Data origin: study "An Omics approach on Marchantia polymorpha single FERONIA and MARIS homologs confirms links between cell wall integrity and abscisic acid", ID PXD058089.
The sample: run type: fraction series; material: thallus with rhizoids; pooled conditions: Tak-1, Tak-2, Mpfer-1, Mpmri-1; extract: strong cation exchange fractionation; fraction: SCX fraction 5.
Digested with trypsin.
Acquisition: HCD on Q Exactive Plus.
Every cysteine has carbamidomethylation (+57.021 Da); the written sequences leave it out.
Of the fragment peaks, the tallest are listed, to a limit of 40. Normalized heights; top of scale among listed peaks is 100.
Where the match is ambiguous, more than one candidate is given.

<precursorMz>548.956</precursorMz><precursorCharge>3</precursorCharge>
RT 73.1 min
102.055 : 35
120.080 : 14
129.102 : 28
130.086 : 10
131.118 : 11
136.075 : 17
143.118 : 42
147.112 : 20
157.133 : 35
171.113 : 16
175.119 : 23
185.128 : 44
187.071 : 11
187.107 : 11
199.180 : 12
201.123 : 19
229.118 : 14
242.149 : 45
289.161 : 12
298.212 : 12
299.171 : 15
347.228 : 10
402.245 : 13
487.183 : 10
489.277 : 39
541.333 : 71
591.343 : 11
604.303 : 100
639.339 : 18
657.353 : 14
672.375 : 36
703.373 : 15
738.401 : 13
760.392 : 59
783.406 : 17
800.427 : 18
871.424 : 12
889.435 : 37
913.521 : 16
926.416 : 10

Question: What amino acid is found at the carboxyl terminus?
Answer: Arginine, symbol R.

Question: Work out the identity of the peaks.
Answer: y1 +R = 175.119, y2 +N = 289.161, y3 +L = 402.245, y4 +S = 489.277, y5 +D = 604.303, y6 +V = 703.373, y7 +G = 760.392, y8 +E = 889.435, b2 +LQ = 242.149, b3 +G = 299.171, b7 = 657.353, y8-H2O = 871.424, b7-H2O = 639.339, internal GL-CO = 143.118, internal GL = 171.113, internal EG = 187.071, internal SV = 187.107, internal SL = 201.123, internal VE = 229.118, imm E = 102.055

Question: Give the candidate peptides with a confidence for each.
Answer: LQGLTGSVEGVDSLNR
How sure: firm
Likely interfering peptide: ALLQMPPVTK, 2+, precursor 549.32. Ions: y1 = 147.112, b2 = 185.128, b3 = 298.212, y3 = 347.228, y5 = 541.333, y6 = 672.375, y7 = 800.427, y8 = 913.521